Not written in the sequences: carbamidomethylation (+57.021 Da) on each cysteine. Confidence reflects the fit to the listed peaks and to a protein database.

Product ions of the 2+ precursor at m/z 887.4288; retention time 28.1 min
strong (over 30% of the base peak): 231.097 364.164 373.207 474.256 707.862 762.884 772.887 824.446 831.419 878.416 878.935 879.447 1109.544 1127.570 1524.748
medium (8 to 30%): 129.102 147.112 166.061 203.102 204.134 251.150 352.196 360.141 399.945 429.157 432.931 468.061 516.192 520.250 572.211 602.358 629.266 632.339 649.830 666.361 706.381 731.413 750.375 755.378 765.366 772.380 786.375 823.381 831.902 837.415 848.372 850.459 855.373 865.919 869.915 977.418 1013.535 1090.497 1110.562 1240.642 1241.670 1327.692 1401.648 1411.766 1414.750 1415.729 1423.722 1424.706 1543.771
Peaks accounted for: 147.112 (y1 +K) | 373.207 (y3 +PE) | 474.256 (y4 +T) | 602.358 (y5 +K) | 850.459 (y7 +TF) | 1013.535 (y8 +Y) | 1127.570 (y9 +N) | 1240.642 (y10 +I) | 1327.692 (y11 +S) | 707.862 (y12^2 +S) | 1543.771 (y13 +E) | 772.380 (y13^2) | 231.097 (b2 +TE) | 360.141 (b3 +E) | 1401.648 (b12) | 129.102 (y1-18) | 731.413 (y6-18) | 1109.544 (y9-18) | 1110.562 (y9-17) | 429.157 (b4-18) | 516.192 (b5-18) | 629.266 (b6-18) | 203.102 (a2) | 878.416 (parent-18^2) | 878.935 (parent-17^2) | 772.887 (y13^2 13C)
Candidate: TEESSINYTFKTPEK
Confidence: high
Formula: C78H120N18O29; Calculated mass: 1772.8469 Da; Bond coverage: 11 of 14; Measured neutral mass: 1772.843 Da

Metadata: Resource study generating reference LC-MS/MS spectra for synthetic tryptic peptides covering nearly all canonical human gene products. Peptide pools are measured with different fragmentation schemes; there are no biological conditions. Dissociation method: HCD. The sample consists of synthetic peptides.